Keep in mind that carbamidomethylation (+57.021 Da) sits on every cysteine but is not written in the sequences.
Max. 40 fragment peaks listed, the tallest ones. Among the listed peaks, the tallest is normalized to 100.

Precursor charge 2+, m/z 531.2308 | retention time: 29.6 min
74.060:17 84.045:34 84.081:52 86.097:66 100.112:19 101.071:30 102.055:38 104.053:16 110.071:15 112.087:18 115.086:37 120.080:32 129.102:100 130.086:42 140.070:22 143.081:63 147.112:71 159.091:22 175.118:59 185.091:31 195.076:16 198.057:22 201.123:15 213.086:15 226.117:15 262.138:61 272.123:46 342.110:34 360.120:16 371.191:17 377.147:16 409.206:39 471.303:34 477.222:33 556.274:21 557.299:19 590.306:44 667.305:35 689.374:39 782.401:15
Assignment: ETM[Oxidation]QFFDK
Posterior probability: 0.99
PTMs: oxidation on M3
Monoisotopic mass: 1060.4535 Da
Bond coverage: 4 of 7
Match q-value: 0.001
Neutral mass: 1060.447 Da
Assigned peaks: 129.102 [y(1)-H2O] | 147.112 [y(1)] | 262.138 [y(2)] | 84.081 [immonium K-NH3] | 130.086 [y(1)-NH3] | 409.206 [y(3)] | 102.055 [a(1)] | 667.305 [y(5)-NH3] | 84.045 [immonium E-H2O] | 120.080 [immonium F] | 101.071 [immonium Q] | 556.274 [y(4)] | 74.060 [immonium T] | 104.053 [immonium M] | 377.147 [TM[Oxidation]Q internal] | 360.120 [b(3)-H2O] | 213.086 [b(2)-H2O]
Likely also present: AAEVVLAACR (2+), giving 143.081 [b(2)] | 175.118 [y(1)] | 272.123 [b(3)] | 371.191 [b(4)] | 477.222 [y(4)] | 590.306 [y(5)] | 689.374 [y(6)]

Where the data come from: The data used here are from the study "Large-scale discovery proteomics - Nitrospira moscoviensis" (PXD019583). The sample derives from Nitrospira moscoviensis. Experimental condition: run type: fraction series; strain: M-1; genome: NZ_CP011801.1; material: cells; medium: NOB mineral salts medium with nitrite; setting: membrane bioreactor, steady state; extract: soluble protein fraction, high pH reversed-phase fractionated; fraction: high pH fraction 3. Protease: trypsin. Instrument | Q Exactive.